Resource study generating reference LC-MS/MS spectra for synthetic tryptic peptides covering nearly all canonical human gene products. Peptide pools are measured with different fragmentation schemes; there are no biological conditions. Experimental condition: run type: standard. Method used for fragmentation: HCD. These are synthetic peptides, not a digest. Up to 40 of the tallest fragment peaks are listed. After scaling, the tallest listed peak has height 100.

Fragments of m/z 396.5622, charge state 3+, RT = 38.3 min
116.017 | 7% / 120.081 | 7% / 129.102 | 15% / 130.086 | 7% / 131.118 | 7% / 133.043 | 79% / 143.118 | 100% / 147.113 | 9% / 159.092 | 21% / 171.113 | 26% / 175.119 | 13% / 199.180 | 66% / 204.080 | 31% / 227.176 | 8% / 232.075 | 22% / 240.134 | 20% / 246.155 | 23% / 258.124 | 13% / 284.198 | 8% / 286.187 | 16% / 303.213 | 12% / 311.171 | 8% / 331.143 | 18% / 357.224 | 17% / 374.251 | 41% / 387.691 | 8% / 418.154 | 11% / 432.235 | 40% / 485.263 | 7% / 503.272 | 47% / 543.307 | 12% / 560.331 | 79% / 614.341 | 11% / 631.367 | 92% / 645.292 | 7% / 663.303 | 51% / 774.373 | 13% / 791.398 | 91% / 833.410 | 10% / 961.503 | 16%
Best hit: LLGLC(cam)AWARK, secure
Mods: carbamidomethylation on C5
Molecular formula: C54H90N16O12S
Cleavages seen: 8 of 9
Residues the ladder does not order: none
Ions assigned: 143.12 -> int. LG-CO | 631.37 -> y5 | 791.40 -> y6 | 133.04 -> C(cam) immonium | 560.33 -> y4 | 199.18 -> a2 | 374.25 -> y3 | 204.08 -> int. C(cam)A-CO | 171.11 -> int. LG | 232.08 -> int. C(cam)A | 159.09 -> W immonium | 331.14 -> int. GLC(cam) | 357.22 -> y3-NH3 | 286.19 -> y2-NH3 | 961.50 -> y8 | 129.10 -> y1-H2O | 258.12 -> int. AW | 774.37 -> y6-NH3 | 543.31 -> y4-NH3 | 303.21 -> y2 | 418.15 -> int. C(cam)AW | 614.34 -> y5-NH3 | 147.11 -> y1 | 227.18 -> b2 | 284.20 -> b3 | 387.69 -> y6-NH3(2+) | 130.09 -> y1-NH3 | 485.26 -> int. AWAR